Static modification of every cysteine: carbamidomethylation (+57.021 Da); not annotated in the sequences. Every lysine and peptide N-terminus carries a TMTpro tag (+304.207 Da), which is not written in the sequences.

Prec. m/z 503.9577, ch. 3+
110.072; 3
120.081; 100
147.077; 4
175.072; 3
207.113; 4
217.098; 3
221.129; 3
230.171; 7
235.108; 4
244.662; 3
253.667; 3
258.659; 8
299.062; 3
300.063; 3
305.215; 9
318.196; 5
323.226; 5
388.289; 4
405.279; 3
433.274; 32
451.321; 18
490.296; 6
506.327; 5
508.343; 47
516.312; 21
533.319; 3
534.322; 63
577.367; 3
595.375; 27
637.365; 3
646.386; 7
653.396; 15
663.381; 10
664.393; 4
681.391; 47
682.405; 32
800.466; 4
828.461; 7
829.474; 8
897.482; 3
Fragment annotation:
* 451.32 = y_1 +K
* 508.34 = y_2 +G
* 595.38 = y_3 +S
* 682.41 = y_4 +S
* 829.47 = y_5 +F
* 433.27 = b_1 +Q
* 534.32 = b_2 +T
* 681.39 = b_3 +F
* 828.46 = b_4 +F
* 577.37 = y_3-H2O
* 664.39 = y_4-H2O
* 516.31 = b_2-H2O
* 663.38 = b_3-H2O
* 897.48 = b_5-H2O
* 405.28 = a_1
* 506.33 = a_2
* 653.40 = a_3
* 800.47 = a_4
* 147.08 = int. SS-CO
* 175.07 = int. SS
* 207.11 = int. FS-CO
* 217.10 = int. FS-H2O
* 235.11 = int. FS
* 120.08 = immonium F
* 305.22 = intact tag
Potential peptides:
- QTFFSSGK - 99%
Modifications: only the fixed ones
Mass error: +1.9 ppm
Bond coverage: 7 of 7
Protein's organism: Mus musculus
Measured neutral mass: 1508.851 Da
Order not fixed by the main ion series: none

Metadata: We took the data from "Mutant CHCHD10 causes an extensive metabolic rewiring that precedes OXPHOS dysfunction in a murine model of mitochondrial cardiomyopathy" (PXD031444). Derived from Mus musculus. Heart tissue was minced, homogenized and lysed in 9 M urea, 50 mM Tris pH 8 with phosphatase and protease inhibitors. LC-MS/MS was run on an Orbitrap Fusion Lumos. Conditions of this sample: material: heart. Protein digestion was performed with trypsin. The peptide ions were fragmented by HCD; the mass spectrometer was Orbitrap Fusion Lumos.